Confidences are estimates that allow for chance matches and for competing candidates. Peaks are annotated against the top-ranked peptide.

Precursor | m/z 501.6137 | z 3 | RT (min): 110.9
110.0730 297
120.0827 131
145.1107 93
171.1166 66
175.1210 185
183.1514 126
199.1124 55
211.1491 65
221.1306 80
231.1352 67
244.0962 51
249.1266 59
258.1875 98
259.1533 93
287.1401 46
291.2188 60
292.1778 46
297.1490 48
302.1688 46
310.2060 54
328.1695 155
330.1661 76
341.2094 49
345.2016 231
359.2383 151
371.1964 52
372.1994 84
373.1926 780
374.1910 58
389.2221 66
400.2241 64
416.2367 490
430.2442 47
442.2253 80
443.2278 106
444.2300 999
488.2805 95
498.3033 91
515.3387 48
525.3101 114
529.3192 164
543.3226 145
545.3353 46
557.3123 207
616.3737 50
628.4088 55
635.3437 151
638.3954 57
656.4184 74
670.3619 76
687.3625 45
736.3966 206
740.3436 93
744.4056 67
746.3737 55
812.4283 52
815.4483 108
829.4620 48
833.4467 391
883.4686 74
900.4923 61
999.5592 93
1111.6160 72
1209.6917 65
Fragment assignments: [(444.2300, "b_4"), (373.1926, "b_3"), (416.2367, "a_4"), (833.4467, "y_7"), (345.2016, "a_3"), (557.3123, "b_5"), (736.3966, "y_6"), (175.1210, "y_1"), (529.3192, "a_5"), (635.3437, "y_5"), (120.0827, "imm. F"), (815.4483, "y_7-H2O"), (488.2805, "y_4"), (259.1533, "b_2")]
Match: [iTRAQ4plex]-GGNAIIPTFALER
Confidence in the match: 99%
Modified residues: an iTRAQ 4-plex tag on the N-terminus | Chemical formula: C65[13C]3H111N18[15N]O19 | Calculated monoisotopic mass: 1501.8375 Da | Precursor error: -12.1 ppm | Explained intensity: 53% | Cleavages seen: 9 of 12 | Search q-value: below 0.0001 | From protein: MBL fold metallo-hydrolase (DN052_09730, A0A2W1K1W4)
Likely interfering peptide: [iTRAQ4plex]-LTPSLHPLVAAAGDALRR (4+), giving b_2 359.2383, y_4 515.3387, b_4 543.3226, y_8 829.4620, y_9 900.4923, y_10 999.5592

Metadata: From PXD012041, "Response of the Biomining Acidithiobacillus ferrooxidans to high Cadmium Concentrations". The sample originates from Acidithiobacillus ferrooxidans ATCC 53993. The peptides come from proteins digested with trypsin. Instrument for these spectra: TripleTOF 5600.